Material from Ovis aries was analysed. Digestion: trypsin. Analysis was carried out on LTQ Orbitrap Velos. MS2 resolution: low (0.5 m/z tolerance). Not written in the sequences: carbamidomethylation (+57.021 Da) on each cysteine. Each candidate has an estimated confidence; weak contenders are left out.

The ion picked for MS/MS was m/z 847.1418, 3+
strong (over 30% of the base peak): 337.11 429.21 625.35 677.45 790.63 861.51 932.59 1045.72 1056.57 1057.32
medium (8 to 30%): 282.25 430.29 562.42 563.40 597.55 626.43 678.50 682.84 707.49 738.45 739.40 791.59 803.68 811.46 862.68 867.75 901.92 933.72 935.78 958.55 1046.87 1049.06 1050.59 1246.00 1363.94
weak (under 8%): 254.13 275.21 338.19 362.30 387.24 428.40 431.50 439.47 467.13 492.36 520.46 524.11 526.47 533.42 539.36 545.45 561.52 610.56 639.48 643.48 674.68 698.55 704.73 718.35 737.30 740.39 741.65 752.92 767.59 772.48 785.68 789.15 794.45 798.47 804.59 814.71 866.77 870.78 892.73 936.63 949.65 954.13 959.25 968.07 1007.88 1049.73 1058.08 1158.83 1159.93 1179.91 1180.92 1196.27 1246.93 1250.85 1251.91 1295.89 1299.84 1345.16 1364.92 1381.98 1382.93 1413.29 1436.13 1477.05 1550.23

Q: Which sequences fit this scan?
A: {"(pyro)-QGLM(ox)PVLESLKVSILAAIDEASKK": "99%"}

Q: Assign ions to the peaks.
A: 275.21 is y2, 282.25 is b3, 362.30 is y3, 429.21 is b4, 430.29 is b4 iso1, 526.47 is b5, 562.42 is y5, 563.40 is y5 iso1, 625.35 is b6, 626.43 is b6 iso1, 677.45 is y6, 678.50 is y6 iso1, 738.45 is b7, 739.40 is b14-H2O++ or b14-NH3++, 772.48 is y7-H2O, 790.63 is y7, 791.59 is y7 iso1, 861.51 is y8, 862.68 is y8 iso1, 901.92 is y17++, 932.59 is y9, 933.72 is y9 iso1, 958.55 is y18++, 1007.88 is y19++, 1045.72 is y10, 1046.87 is y10 iso1, 1050.59 is b10-NH3, 1056.57 is y20++, 1158.83 is y11, 1159.93 is y11 iso1

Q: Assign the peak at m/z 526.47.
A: At m/z 526.47: b5, corresponding to the first 5 residues (QGLMP), charge 1+.

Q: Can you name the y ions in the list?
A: y2, y3, y5, y6, y7, y8, y9, y10, y11, y17, y18, y19 and y20.